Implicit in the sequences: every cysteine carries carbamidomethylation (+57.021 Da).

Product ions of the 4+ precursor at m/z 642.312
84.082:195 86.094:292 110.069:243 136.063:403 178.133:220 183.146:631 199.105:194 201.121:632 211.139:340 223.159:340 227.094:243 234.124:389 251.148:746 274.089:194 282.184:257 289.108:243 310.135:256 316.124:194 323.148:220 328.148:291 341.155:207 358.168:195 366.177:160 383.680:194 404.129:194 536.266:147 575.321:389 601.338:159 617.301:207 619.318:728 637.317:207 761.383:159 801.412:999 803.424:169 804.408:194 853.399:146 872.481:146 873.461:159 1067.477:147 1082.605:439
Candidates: {"IHLDASM(+15.99)SCAGDPIPLAPETVAER": "low, 60%"}
Neutral mass: 2565.219 Da
Fragment annotation: 575.321 = y(5)+ | 801.412 = y(7)+ | 1082.605 = y(10)+ | 251.148 = b(2)+ | 358.168 = y(3)-NH3+ | 619.318 = b(6)-H2O+ | 383.680 = b(7)-H2O++ | 853.399 = b(8)-H2O+ | 223.159 = a(2)+ | 282.184 = internal-PLA | 328.148 = internal-PET | 366.177 = internal-HLD | 86.094 = imm. L/I | 110.069 = imm. H

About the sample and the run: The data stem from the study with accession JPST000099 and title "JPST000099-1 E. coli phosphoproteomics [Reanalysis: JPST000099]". Organism: Escherichia coli. Proteolytic enzyme: trypsin. Acquired on TripleTOF 5600.